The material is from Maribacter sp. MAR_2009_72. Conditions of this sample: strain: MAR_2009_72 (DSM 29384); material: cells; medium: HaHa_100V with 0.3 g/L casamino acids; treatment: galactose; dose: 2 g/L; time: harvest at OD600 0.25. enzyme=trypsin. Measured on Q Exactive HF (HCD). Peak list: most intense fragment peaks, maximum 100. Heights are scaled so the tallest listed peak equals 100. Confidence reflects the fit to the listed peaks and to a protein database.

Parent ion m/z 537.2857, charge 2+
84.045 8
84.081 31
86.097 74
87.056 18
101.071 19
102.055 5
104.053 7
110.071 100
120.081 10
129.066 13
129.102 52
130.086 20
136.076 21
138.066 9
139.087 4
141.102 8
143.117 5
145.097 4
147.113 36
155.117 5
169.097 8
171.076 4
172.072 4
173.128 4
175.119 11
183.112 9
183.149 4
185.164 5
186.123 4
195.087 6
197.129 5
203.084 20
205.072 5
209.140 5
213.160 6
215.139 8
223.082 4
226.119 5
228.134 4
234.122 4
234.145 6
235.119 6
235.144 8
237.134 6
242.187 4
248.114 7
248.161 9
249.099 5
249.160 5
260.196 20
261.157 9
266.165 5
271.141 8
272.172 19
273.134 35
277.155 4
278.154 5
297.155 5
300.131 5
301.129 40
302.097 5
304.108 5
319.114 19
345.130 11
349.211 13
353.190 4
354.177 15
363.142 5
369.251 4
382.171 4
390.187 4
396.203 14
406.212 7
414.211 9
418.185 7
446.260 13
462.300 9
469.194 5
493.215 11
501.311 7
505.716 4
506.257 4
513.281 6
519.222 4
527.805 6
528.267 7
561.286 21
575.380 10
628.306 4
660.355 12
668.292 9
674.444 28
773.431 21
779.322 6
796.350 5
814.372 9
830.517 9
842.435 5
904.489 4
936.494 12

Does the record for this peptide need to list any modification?
Yes (deamidation on N5).

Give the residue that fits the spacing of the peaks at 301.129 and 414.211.
The gap amounts to 113.082; the matching residue is leucine or isoleucine (L/I) at residue mass 113.084.

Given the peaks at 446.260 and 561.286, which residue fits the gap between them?
Taking the difference yields 115.026, in agreement with asparagine (N) with deamidation, residue mass 115.027.

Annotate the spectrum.
147.113: y1 | 260.196: y2 | 446.260: y4 | 561.286: y5 | 660.355: y6 | 773.431: y7 | 936.494: y8 | 301.129: b2 | 414.211: b3 | 513.281: b4 | 628.306: b5 | 814.372: b7 | 129.102: y1-18 | 130.086: y1-17 | 242.187: y2-18 | 396.203: b3-18 | 273.134: a2 | 185.164: LV-28 internal | 213.160: LV internal | 249.160: YL-28 internal | 277.155: YL internal | 302.097: N[Deamidated]GE internal | 84.045: imm. E-18 | 84.081: imm. K-17 | 86.097: imm. L/I | 102.055: imm. E | 110.071: imm. H | 136.076: imm. Y

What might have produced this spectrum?
#1 HYLVN[Deamidated]GELK [0.99]

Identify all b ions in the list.
b2, b3, b4, b5 and b7.

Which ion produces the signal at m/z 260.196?
m/z 260.196 is due to y2, that is, the last 2 residues (LK), charge 1+.